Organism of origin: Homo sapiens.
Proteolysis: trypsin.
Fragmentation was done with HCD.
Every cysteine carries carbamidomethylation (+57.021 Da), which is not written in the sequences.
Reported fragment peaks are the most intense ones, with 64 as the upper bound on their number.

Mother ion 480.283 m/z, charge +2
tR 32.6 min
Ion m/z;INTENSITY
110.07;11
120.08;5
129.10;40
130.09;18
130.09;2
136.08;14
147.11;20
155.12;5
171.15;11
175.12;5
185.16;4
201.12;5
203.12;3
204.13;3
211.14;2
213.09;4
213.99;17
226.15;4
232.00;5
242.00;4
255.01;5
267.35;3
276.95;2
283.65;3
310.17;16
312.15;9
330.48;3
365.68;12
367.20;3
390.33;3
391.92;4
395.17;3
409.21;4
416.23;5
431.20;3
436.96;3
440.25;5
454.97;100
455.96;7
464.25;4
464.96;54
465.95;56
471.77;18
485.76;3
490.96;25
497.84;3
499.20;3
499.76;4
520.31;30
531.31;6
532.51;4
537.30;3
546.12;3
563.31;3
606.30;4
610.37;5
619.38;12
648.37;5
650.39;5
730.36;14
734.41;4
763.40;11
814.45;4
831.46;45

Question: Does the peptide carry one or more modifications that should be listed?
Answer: No.

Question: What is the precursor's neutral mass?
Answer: 958.551 Da = 2 × (m/z − 1.00728).

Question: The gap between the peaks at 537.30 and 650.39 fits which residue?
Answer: Difference 113.09, in line with leucine or isoleucine (L/I) (residue mass 113.08).

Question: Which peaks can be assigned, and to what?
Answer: 147.11: y1; 310.17: y2; 520.31: y4; 619.38: y5; 734.41: y6; 831.46: y7; 416.23: y7^2+; 226.15: b2; 440.25: b4; 537.30: b5; 650.39: b6; 129.10: y1-18; 130.09: y1-17; 471.77: prec-17^2+; 136.08: Imm-Y

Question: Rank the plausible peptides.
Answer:
#1 KPDVPLYK (firm, 99%)

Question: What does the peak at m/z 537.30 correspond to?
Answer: The signal at m/z 537.30 corresponds to b5, namely the first 5 residues (KPDVP), charge 1+.